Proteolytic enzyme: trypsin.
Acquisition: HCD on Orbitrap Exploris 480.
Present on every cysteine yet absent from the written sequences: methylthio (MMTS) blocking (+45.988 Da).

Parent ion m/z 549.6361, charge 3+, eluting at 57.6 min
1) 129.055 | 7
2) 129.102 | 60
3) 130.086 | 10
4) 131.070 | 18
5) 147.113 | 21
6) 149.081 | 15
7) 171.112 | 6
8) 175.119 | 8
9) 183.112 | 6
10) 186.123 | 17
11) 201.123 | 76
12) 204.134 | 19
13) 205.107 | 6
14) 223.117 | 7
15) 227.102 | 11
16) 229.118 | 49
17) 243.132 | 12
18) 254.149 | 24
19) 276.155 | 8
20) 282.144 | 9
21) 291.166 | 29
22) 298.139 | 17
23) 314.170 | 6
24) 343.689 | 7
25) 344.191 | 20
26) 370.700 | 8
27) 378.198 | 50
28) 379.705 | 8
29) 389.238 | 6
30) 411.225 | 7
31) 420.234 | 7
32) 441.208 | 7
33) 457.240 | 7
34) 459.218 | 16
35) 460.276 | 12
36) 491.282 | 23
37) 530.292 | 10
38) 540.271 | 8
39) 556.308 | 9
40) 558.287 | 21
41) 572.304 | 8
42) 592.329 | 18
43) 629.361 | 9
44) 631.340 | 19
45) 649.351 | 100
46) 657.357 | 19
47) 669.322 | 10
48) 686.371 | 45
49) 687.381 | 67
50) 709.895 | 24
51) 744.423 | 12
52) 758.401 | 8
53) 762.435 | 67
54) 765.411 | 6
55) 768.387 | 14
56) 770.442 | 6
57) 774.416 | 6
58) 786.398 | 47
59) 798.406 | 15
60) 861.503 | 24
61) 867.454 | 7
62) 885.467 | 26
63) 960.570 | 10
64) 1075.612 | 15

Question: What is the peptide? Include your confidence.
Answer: VETGGKDVVLGTLSSGK
Assignment confidence: confident

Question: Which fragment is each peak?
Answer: y7 at 649.351; a2 at 201.123; y8 at 762.435; y1-H2O at 129.102; y4 at 378.198; b2 at 229.118; b8 at 786.398; y3 at 291.166; b9 at 885.467; y15++ at 709.895; y9 at 861.503; y5 at 491.282; y1 at 147.113; int. TGGK at 344.191; y2 at 204.134; y7-H2O at 631.340; y6 at 592.329; y2-H2O at 186.123; b8-H2O at 768.387; y8-H2O at 744.423; b7-H2O at 669.322; y10 at 960.570; y1-NH3 at 130.086; a8 at 758.401; b6 at 572.304; b9-H2O at 867.454; int. DVV at 314.170; y16-H2O++ at 765.411; int. LG at 171.112; y16++ at 774.416

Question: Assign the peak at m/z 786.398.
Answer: m/z 786.398 represents b8, namely the first 8 residues (VETGGKDV), charge 1+.

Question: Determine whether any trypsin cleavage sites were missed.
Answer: 1 found, after K6.